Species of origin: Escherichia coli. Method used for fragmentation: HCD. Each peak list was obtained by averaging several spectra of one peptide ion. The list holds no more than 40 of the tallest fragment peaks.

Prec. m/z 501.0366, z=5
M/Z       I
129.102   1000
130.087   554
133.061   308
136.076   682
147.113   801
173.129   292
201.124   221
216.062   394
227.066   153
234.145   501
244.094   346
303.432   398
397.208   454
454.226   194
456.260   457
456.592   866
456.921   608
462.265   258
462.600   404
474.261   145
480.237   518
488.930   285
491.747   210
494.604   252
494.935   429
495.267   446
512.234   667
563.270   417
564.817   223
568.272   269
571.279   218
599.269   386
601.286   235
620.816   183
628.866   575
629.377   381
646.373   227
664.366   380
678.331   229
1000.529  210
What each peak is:
129.10: y1-H2O
130.09: y1-NH3
136.08: imm(Y)
147.11: y1
173.13: a2
201.12: b2
234.15: y2
397.21: y3
512.23: y4
563.27: b15^3
599.27: y5
601.29: b16^3
Candidate: VTNKKGN[Deamidated]TSLYDHNNNTSDYSK - speculative; or VTNKKGNTSLYDHN[Deamidated]NNTSDYSK - speculative; or VTN[Deamidated]KKGNTSLYDHNNNTSDYSK - speculative; or VTNKKGNTSLYDHNN[Deamidated]NTSDYSK - speculative
Positional isomers that this scan does not fully resolve.